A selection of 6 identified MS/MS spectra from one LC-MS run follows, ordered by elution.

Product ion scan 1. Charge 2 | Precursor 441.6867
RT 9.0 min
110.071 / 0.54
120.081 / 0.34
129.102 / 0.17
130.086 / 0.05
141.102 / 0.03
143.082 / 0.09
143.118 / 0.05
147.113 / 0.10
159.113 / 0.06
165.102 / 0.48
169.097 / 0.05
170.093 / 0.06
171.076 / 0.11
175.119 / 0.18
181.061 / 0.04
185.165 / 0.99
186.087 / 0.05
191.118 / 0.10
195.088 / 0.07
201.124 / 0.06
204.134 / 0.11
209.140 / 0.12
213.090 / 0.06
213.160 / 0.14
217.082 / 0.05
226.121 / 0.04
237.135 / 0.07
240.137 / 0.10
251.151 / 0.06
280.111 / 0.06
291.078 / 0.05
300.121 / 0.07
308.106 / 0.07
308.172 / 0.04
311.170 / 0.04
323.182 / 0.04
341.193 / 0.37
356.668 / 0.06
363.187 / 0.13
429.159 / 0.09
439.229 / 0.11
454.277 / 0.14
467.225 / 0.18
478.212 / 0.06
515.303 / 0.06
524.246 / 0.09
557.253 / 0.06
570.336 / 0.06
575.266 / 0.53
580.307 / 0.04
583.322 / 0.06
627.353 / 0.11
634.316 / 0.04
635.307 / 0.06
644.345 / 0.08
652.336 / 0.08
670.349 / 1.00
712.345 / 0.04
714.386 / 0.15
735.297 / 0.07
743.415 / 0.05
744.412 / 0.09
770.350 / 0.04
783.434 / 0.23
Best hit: FC(cam)PDSEK
Confidence: confident, 99%
Assigned peaks:
| m/z | ion |
|---|---|
| 120.081 | imm F |
| 129.102 | y1-H2O+ |
| 130.086 | y1-NH3+ |
| 147.113 | y1+ |
| 280.111 | a2+ |
| 308.106 | b2+ |
| 363.187 | y3+ |
| 478.212 | y4+ |
| 557.253 | y5-H2O+ |
| 575.266 | y5+ |
| 735.297 | y6+ |
Looks chimeric with: VISELHGK/2 at m/z 441.75, with y2+ 204.134, b2+ 213.160, y3+ 341.193, y4+ 454.277, y5+ 583.322, y6+ 670.349, y7+ 783.434

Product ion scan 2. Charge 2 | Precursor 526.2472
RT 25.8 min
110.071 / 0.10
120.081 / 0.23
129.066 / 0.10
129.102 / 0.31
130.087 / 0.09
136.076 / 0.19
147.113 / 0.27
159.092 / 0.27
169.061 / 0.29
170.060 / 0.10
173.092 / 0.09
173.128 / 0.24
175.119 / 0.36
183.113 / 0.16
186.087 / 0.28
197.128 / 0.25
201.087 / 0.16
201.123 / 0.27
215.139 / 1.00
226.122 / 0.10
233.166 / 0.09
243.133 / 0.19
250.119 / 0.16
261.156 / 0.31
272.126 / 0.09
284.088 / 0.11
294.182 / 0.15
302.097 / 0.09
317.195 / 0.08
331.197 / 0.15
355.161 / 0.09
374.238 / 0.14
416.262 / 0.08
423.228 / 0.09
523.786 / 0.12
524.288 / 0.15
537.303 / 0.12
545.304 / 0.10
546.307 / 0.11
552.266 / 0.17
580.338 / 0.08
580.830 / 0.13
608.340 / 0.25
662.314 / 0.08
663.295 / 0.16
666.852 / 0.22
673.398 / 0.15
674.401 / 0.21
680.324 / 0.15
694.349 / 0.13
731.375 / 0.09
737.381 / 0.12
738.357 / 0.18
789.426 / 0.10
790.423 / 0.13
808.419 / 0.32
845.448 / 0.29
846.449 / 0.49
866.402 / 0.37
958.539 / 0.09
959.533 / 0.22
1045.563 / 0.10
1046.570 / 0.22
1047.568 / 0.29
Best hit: GQWQEEFK
Confidence: confident, 99%
Assigned peaks:
| m/z | ion |
|---|---|
| 120.081 | imm F |
| 129.102 | y1-H2O+ |
| 130.087 | y1-NH3+ |
| 147.113 | y1+ |
| 159.092 | imm W |
| 169.061 | b2-NH3+ |
| 186.087 | b2+ |
| 294.182 | y2+ |
| 423.228 | y3+ |
| 552.266 | y4+ |
| 662.314 | y5-H2O+ |
| 663.295 | y5-NH3+ |
| 680.324 | y5+ |
| 866.402 | y6+ |
Looks chimeric with: LEGDLSLGDKEVAAR/3 at m/z 524.95, with y1+ 175.119, b2+ 243.133, y3+ 317.195, y4+ 416.262, y5+ 545.304, y6+ 673.398, y8+ 845.448, y10+ 1045.563

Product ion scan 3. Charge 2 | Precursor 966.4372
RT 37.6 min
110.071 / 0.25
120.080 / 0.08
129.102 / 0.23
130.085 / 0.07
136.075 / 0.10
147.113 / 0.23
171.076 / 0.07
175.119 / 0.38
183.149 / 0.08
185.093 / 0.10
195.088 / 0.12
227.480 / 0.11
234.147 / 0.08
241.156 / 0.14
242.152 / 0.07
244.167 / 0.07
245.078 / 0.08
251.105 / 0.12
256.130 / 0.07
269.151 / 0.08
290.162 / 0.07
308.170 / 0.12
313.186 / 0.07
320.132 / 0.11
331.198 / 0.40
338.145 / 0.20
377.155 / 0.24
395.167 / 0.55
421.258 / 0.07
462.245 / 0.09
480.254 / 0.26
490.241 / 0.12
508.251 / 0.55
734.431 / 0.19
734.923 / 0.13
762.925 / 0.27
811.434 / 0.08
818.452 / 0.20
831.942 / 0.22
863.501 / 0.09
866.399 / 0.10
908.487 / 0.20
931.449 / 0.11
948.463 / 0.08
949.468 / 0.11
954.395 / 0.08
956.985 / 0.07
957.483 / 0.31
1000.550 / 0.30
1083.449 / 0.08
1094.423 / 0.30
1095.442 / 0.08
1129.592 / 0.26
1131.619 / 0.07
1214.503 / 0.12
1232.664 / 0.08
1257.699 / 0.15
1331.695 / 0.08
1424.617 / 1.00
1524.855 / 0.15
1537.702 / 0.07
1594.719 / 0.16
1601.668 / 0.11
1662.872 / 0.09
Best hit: EAHGLPIMESNC(cam)FDPSK
Confidence: confident, 99%
Assigned peaks:
| m/z | ion |
|---|---|
| 110.071 | imm H |
| 120.080 | imm F |
| 129.102 | y1-H2O+ |
| 130.085 | y1-NH3+ |
| 147.113 | y1+ |
| 185.093 | internal-PS |
| 195.088 | internal-HG |
| 234.147 | y2+ |
| 308.170 | internal-HGL |
| 313.186 | y3-H2O+ |
| 320.132 | b3-H2O+ |
| 331.198 | y3+ |
| 338.145 | b3+ |
| 377.155 | b4-H2O+ |
| 395.167 | b4+ |
| 480.254 | a5+ |
| 490.241 | b5-H2O+ |
| 508.251 | b5+ |
| 866.399 | y15++ |
| 954.395 | y8+ |
| 1083.449 | y9+ |
| 1424.617 | y12+ |
| 1537.702 | y13+ |
| 1594.719 | y14+ |
| 1601.668 | b14+ |

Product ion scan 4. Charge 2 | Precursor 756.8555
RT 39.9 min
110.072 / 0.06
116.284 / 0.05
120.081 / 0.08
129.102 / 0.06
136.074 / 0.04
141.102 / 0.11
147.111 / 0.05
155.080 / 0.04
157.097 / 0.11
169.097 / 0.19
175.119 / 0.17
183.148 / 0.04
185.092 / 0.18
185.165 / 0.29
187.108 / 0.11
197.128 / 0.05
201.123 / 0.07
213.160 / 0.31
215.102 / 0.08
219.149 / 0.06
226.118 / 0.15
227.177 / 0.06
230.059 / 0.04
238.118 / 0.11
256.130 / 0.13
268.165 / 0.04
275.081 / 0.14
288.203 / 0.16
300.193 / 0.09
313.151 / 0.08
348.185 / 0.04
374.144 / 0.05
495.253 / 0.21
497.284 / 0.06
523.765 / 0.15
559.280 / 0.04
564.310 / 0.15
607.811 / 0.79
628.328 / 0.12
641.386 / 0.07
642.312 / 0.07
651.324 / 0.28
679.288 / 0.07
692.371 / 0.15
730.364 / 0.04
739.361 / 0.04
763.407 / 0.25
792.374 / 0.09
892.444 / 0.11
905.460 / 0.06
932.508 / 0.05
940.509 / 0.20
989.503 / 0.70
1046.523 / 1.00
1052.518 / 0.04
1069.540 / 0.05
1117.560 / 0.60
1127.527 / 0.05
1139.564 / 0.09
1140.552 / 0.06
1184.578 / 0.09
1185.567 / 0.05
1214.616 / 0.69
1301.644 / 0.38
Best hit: C(cam)NVSFLLSEDGSGK
Confidence: probable, 90%
Assigned peaks:
| m/z | ion |
|---|---|
| 120.081 | imm F |
| 129.102 | y1-H2O+ |
| 147.111 | y1+ |
| 187.108 | y2-NH3+ |
| 275.081 | b2+ |
| 348.185 | y4+ |
| 374.144 | b3+ |
| 679.288 | y7+ |
| 792.374 | y8+ |
| 905.460 | y9+ |
| 1052.518 | y10+ |
| 1139.564 | y11+ |
Looks chimeric with: VLSPAGPEAQFELR/2 at m/z 757.40, with y1+ 175.119, b2+ 213.160, y2+ 288.203, b3+ 300.193, y4+ 564.310, y5+ 692.371, y6+ 763.407, y8+ 989.503, y9+ 1046.523, y10+ 1117.560, y11+ 1214.616, y12+ 1301.644

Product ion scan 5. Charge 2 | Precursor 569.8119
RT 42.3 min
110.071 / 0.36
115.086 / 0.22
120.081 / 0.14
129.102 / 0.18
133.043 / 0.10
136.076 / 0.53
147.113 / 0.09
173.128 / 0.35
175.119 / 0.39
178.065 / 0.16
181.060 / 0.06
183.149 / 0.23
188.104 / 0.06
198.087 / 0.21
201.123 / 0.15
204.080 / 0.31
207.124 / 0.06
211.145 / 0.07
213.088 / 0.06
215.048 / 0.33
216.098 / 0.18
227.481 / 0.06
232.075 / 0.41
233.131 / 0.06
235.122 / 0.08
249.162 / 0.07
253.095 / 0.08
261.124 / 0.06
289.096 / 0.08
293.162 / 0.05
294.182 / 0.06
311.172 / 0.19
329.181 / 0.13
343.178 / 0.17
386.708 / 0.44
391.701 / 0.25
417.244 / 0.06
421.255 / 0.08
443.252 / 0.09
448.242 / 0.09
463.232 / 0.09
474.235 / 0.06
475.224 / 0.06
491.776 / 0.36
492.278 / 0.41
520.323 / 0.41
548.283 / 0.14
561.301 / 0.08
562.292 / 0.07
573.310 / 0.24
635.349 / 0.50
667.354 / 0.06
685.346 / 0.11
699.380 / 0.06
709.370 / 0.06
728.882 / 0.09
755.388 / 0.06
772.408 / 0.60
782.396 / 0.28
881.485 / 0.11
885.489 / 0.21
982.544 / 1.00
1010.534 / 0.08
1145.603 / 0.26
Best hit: KETLLEMFK
Confidence: probable, 90%
Assigned peaks:
| m/z | ion |
|---|---|
| 120.081 | imm F |
| 129.102 | y1-H2O+ |
| 147.113 | y1+ |
| 294.182 | y2+ |
| 561.301 | p-NH3++ |
| 667.354 | y5+ |
| 881.485 | y7+ |
| 1010.534 | y8+ |

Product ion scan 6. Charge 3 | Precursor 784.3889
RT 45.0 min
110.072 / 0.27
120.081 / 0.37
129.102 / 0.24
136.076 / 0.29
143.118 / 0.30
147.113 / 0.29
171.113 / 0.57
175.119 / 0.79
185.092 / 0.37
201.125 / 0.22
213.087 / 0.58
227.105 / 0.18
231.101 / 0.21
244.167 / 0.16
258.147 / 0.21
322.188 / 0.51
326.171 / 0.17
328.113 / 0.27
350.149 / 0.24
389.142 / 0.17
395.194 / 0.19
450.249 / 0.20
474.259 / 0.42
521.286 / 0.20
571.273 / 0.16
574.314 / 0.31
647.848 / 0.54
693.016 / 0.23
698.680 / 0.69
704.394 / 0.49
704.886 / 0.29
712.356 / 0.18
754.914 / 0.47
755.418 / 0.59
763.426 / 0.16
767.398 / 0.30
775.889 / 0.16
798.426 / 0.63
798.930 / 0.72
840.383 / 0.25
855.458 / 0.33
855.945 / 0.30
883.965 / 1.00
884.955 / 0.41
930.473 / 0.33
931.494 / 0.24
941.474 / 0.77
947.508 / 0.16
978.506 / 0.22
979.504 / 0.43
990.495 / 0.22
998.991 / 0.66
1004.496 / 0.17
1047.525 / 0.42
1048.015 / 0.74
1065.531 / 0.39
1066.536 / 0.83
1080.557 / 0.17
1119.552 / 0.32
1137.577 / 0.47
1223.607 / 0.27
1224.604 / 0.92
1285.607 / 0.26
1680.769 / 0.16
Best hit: LGSPDDGNSTLFSLPGYRPTTR
Confidence: confident, 99%
Assigned peaks:
| m/z | ion |
|---|---|
| 120.081 | imm F |
| 136.076 | imm Y |
| 143.118 | a2+ |
| 171.113 | b2+ |
| 175.119 | y1+ |
| 185.092 | internal-SP |
| 201.125 | internal-SL |
| 213.087 | internal-PD |
| 258.147 | b3+ |
| 328.113 | internal-PDD |
| 474.259 | y4+ |
| 574.314 | y10++ |
| 647.848 | y11++ |
| 698.680 | y19+++ |
| 704.394 | y12++ |
| 754.914 | y13++ |
| 755.418 | y13++ isotope |
| 798.426 | y14++ |
| 798.930 | y14++ isotope |
| 855.458 | y15++ |
| 883.965 | y16++ |
| 930.473 | y8-NH3+ |
| 941.474 | y17++ |
| 947.508 | y8+ |
| 998.991 | y18++ |
| 1047.525 | y19++ |
| 1119.552 | y21++ |
Looks chimeric with: ETISASSEQLAQFR/2 at m/z 783.89, with y2+ 322.188, y3+ 450.249, y4+ 521.286, y8+ 978.506, y9+ 1065.531, y11+ 1223.607

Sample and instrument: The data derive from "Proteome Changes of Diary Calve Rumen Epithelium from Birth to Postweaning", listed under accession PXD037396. The material is from Bos taurus. Sample details: strain: Holstein; material: rumen epithelium. The proteins had been digested by trypsin. These are HCD spectra acquired on Q Exactive HF.